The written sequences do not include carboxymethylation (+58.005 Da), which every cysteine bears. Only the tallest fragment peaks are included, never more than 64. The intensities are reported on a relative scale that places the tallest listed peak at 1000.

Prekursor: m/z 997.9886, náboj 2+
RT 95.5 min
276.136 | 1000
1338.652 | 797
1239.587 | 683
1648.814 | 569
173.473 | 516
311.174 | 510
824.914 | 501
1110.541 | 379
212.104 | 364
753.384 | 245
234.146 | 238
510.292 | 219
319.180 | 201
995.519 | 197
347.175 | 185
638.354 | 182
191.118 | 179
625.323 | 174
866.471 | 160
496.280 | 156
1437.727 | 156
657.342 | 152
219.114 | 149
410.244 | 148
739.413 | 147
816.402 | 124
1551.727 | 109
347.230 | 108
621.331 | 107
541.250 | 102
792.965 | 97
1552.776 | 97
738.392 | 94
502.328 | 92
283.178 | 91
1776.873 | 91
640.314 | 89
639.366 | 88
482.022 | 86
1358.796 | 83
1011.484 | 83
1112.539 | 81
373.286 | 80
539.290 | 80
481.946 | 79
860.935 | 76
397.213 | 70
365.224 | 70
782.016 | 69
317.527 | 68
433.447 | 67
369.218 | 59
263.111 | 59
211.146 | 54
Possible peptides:
1. AFGAPNVVEDEIDQYLSK (confident, 99%)
Mods: none; Mass error: -0.3 ppm; Explained intensity: 75%; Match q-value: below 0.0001; Precursor neutral mass: 1993.963 Da
Interpreted peaks:
b3: 276.14
y11: 1338.65
y10: 1239.59
y14: 1648.81
internal PNV: 311.17
y14^2+: 824.91
y9: 1110.54
internal PN: 212.10
y6: 753.38
y2: 234.15
y4: 510.29
a4: 319.18
y8: 995.52
b4: 347.18
y5: 638.35
a2: 191.12
y7: 866.47
y12: 1437.73
b7: 657.34
b2: 219.11
internal PNVV: 410.24
y14-17^2+: 816.40
y3: 347.23
y5-17: 621.33
b6-17: 541.25
b8-18: 738.39
y16: 1776.87
b7-17: 640.31
internal PNVVE: 539.29

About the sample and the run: Sample organism: Mus musculus. Recorded for this sample: material: CD4+ T cells. Digestion of the proteins employed trypsin. Instrument: Orbitrap Fusion.